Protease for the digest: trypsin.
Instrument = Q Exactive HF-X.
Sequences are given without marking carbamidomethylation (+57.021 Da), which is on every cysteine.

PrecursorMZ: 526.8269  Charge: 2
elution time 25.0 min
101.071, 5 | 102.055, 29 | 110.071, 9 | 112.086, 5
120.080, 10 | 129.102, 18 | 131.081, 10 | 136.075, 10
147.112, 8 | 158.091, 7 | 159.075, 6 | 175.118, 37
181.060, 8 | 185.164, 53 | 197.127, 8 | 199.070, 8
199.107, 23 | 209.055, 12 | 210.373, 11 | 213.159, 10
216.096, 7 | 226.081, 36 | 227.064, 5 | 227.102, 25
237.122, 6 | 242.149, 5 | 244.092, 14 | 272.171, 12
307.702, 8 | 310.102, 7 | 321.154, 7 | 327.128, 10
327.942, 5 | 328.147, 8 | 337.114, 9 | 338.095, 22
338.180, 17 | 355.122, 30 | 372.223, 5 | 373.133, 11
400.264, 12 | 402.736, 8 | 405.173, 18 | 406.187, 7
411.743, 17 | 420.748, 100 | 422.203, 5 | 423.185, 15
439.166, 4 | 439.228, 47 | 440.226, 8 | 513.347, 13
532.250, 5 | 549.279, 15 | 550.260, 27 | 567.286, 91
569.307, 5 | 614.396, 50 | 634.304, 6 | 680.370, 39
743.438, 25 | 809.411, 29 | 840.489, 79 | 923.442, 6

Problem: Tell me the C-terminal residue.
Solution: Arginine (R).

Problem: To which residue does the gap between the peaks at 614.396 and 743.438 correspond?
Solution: With a residue mass of 129.043, glutamate (E) matches the gap of 129.042.

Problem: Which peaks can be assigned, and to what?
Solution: 175.118 y1, 272.171 y2, 400.264 y3, 513.347 y4, 614.396 y5, 307.702 y5 2+, 743.438 y6, 372.223 y6 2+, 840.489 y7, 420.748 y7 2+, 213.159 b2, 158.091 y1-NH3, 411.743 y7-H2O 2+, 185.164 a2, 328.147 internal-PET, 102.055 immonium E, 112.086 immonium R-NH3

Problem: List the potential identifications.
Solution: IVPETLKPR 0.99

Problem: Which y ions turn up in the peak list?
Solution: y1, y2, y3, y4, y5, y6 and y7.

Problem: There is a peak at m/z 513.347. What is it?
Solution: You are looking at y4 at m/z 513.347, which corresponds to the last 4 residues (LKPR), charge 1+.

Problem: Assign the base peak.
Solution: That peak, m/z 420.748, is y7 2+: the last 7 residues (PETLKPR), charge 2+.

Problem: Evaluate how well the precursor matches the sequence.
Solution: m/z (calc) = 526.8268; error = +0.3 ppm.